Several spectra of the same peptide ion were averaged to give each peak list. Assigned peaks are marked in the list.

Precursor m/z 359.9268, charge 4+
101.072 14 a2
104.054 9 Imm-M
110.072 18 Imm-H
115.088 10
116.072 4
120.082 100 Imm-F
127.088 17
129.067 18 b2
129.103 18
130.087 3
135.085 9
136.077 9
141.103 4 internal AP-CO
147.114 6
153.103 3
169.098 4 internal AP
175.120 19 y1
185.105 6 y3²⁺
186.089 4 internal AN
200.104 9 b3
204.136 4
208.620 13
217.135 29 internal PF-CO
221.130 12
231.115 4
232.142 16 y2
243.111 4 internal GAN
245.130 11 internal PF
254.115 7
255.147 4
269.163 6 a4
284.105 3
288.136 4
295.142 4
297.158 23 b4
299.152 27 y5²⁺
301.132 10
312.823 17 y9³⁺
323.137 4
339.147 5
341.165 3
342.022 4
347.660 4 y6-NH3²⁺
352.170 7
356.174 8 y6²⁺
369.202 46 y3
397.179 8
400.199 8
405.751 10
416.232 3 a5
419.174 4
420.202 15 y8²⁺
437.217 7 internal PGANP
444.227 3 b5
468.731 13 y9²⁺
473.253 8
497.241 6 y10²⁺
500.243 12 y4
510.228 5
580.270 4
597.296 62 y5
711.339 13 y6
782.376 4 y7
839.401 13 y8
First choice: AGAPFGPGANPMHGR
Confidence: firm, 99%
Modifications: none; Formula: C62H93N21O17S; Bond coverage: 13 of 14; From protein: Formate acetyltransferase 1 (pflB, P09373); Taxon: Escherichia coli

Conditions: Origin (species): Escherichia coli. Fragmentation type: HCD.